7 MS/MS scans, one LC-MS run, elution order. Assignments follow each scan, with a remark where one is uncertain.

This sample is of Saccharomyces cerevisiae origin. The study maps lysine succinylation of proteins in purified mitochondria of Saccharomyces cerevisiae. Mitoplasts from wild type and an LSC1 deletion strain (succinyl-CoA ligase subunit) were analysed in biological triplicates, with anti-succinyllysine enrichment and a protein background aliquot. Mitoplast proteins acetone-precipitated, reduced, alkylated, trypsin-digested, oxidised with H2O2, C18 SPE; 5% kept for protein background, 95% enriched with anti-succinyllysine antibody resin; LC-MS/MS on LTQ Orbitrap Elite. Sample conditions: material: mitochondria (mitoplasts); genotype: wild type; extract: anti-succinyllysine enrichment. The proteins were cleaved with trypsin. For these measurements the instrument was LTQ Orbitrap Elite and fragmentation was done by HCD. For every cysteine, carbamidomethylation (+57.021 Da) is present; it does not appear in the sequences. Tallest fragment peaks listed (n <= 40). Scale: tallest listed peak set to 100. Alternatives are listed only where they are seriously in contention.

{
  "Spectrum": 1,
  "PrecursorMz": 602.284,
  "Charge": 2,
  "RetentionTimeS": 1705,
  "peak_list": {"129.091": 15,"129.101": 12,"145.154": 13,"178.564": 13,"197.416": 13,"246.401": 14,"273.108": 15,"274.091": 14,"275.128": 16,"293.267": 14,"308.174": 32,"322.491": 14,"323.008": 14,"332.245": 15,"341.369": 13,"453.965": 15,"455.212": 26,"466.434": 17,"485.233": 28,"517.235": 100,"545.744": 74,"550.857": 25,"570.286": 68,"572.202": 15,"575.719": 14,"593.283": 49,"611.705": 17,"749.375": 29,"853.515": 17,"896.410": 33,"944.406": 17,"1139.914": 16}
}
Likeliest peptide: IGHM(ox)GVTACNK (confidence 0.90)
Bond coverage: 4 of 10
Precursor neutral mass: 1202.553 Da
Peak annotations: [(308.174, "b3+"), (455.212, "b4+"), (485.233, "y9-CH4SO++"), (517.235, "y9++"), (545.744, "y10++"), (570.286, "precursor-CH4SO++"), (593.283, "precursor-H2O++"), (749.375, "y7+"), (896.410, "y8+")]

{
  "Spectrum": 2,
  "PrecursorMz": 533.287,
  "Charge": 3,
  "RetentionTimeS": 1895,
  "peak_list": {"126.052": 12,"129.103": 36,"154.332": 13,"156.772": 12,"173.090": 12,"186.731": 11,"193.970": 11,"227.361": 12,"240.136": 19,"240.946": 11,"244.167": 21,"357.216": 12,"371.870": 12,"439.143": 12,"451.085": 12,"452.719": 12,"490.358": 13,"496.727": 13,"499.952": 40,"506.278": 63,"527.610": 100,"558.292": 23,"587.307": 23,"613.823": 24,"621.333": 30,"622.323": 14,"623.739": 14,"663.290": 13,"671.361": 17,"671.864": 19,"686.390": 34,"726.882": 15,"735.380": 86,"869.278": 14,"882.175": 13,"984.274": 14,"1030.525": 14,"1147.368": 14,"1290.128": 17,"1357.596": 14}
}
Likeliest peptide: KEVTEPK(succ)KADQPK (confidence 0.98)
Bond coverage: 7 of 12
Precursor neutral mass: 1596.839 Da
Peak annotations: [(129.103, "y1-H2O+"), (240.136, "b2-H2O+"), (244.167, "y2+"), (357.216, "b3+"), (506.278, "y8++"), (527.610, "precursor-NH3+++"), (558.292, "y5+"), (587.307, "b5+"), (613.823, "b10++"), (621.333, "y10++"), (686.390, "y6+"), (735.380, "y12++")]

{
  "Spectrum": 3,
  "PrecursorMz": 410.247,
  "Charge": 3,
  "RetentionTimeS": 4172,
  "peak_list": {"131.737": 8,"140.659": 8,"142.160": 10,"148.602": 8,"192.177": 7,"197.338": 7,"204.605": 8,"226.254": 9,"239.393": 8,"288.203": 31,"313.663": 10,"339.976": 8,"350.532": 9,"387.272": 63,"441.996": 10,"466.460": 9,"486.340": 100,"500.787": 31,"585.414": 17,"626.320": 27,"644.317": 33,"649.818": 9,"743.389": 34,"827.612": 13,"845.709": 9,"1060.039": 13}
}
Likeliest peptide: KGEK(succ)TVVVIR (confidence 0.55); or K(succ)GEKTVVVIR (confidence 0.35)
Precursor neutral mass: 1227.719 Da
Peak annotations (top candidate): [(288.203, "y2+"), (313.663, "b5-H2O++"), (387.272, "y3+"), (486.340, "y4+"), (585.414, "y5+"), (626.320, "b5-H2O+"), (644.317, "b5+"), (743.389, "b6+")]

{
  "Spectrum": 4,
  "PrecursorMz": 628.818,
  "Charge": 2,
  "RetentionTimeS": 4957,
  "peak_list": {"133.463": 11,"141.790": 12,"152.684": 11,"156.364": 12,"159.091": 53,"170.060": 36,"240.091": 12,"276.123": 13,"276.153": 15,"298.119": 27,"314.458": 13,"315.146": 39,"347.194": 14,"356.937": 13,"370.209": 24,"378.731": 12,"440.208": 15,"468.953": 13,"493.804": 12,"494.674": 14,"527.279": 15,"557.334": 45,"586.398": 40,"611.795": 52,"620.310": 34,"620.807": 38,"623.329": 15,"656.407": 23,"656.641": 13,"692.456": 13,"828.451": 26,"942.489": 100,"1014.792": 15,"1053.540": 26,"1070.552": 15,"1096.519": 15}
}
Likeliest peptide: WQNGDVPIAEK (confidence 0.99)
Bond coverage: 7 of 10
Precursor neutral mass: 1255.621 Da
Peak annotations: [(159.091, "immonium W"), (276.153, "y2+"), (298.119, "b2-NH3+"), (315.146, "b2+"), (347.194, "y3+"), (557.334, "y5+"), (620.310, "precursor-NH3++"), (620.807, "precursor-NH3++ isotope"), (656.407, "y6+"), (828.451, "y8+"), (942.489, "y9+"), (1053.540, "y10-NH3+"), (1070.552, "y10+")]

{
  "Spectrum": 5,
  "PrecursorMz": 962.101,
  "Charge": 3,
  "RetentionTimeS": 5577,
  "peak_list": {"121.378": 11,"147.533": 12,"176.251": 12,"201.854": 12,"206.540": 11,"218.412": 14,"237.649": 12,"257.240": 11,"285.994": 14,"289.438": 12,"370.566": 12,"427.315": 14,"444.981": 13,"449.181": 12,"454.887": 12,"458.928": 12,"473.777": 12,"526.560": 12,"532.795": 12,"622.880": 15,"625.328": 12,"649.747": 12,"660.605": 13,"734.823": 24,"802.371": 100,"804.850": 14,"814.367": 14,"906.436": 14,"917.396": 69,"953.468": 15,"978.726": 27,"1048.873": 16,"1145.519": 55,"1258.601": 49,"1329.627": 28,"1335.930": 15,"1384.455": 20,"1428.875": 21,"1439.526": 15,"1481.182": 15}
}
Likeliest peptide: TPHEIQEANSVDM(ox)SALK(succ)DPQTDADR (confidence 0.90)
Bond coverage: 7 of 24
Precursor neutral mass: 2883.281 Da
Peak annotations: [(734.823, "b13++"), (802.371, "y7+"), (804.850, "b15-H2O++"), (906.436, "b8+"), (917.396, "y8+"), (1145.519, "y9+"), (1258.601, "y10+"), (1329.627, "y11+")]

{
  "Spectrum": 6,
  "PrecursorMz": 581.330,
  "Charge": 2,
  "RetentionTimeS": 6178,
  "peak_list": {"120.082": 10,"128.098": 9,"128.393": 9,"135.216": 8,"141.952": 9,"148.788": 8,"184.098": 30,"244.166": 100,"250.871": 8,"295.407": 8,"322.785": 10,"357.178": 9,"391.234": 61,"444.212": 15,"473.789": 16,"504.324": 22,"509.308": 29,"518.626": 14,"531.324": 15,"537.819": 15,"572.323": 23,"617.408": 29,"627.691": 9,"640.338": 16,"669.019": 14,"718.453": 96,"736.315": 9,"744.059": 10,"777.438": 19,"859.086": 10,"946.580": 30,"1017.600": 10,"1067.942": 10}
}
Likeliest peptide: SGAK(succ)TIIFPK (confidence 0.99)
Bond coverage: 8 of 9
Precursor neutral mass: 1160.645 Da
Peak annotations: [(120.082, "immonium F"), (244.166, "y2+"), (357.178, "internal-GAK(succ)"), (391.234, "y3+"), (444.212, "b4+"), (473.789, "y7++"), (504.324, "y4+"), (509.308, "y8++"), (537.819, "y9++"), (572.323, "precursor-H2O++"), (617.408, "y5+"), (640.338, "b6-H2O+"), (718.453, "y6+"), (946.580, "y7+"), (1017.600, "y8+")]

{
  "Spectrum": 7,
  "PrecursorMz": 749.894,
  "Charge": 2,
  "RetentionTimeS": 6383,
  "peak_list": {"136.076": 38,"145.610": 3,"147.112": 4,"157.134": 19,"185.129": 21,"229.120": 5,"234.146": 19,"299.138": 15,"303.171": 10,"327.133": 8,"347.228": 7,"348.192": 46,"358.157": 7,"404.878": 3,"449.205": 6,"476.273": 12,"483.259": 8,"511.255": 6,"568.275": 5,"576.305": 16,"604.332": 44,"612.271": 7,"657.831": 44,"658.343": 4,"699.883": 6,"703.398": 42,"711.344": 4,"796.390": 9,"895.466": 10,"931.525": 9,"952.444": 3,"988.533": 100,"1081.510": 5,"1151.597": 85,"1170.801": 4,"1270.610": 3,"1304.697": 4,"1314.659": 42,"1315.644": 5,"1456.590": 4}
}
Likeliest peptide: ALYYGK(succ)VGAEISK (confidence 0.99)
Bond coverage: 10 of 12
Precursor neutral mass: 1497.773 Da
Peak annotations: [(136.076, "immonium Y"), (147.112, "y1+"), (157.134, "a2+"), (185.129, "b2+"), (234.146, "y2+"), (299.138, "internal-YY-CO"), (327.133, "internal-YY"), (347.228, "y3+"), (348.192, "b3+"), (449.205, "internal-YGK(succ)"), (476.273, "y4+"), (483.259, "a4+"), (511.255, "b4+"), (568.275, "b5+"), (576.305, "y10++"), (604.332, "y6+"), (612.271, "internal-YYGK(succ)"), (657.831, "y11++"), (703.398, "y7+"), (796.390, "b6+"), (895.466, "b7+"), (931.525, "y8+"), (988.533, "y9+"), (1151.597, "y10+"), (1314.659, "y11+")]